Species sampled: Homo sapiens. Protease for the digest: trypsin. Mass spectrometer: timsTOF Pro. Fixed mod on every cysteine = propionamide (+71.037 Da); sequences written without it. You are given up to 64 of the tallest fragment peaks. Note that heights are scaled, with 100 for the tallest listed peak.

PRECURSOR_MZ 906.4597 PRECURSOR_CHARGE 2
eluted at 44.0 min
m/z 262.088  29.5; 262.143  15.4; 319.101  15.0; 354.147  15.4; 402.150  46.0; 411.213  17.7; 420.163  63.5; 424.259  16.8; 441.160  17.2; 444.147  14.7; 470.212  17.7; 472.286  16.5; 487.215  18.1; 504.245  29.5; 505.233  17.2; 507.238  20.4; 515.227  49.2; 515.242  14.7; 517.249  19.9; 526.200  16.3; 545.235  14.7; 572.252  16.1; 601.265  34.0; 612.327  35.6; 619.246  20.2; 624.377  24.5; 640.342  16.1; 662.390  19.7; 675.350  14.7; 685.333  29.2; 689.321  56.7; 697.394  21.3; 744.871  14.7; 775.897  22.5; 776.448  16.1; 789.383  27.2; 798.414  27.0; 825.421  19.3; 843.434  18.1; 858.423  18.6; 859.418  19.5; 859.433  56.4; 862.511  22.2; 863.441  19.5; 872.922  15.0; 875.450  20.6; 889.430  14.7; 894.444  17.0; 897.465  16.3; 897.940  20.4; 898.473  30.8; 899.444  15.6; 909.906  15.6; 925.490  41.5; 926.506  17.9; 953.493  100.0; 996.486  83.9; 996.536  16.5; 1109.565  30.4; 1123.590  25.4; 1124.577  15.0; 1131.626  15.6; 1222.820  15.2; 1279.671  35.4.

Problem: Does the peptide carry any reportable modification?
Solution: None to report.

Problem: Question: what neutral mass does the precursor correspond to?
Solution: 1810.905 Da, which is the difference m/z − 1.00728 multiplied by 2.

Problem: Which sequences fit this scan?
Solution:
1. SCGTIGLIHAVANNQDK (prob. 99%)

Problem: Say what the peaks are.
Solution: 262.088 b2, 262.143 y2, 319.101 b3, 402.150 b4-18, 487.215 y4-17, 504.245 y4, 515.227 b5-18, 572.252 b6-18, 601.265 y5-17, 640.342 y12^2, 685.333 b7-18, 689.321 y6, 775.897 b15^2, 798.414 b8-18, 859.433 y8, 897.465 precursor-18^2, 897.940 precursor-17^2, 925.490 a9, 953.493 b9, 996.486 y9, 1109.565 y10, 1123.590 b11, 1279.671 y12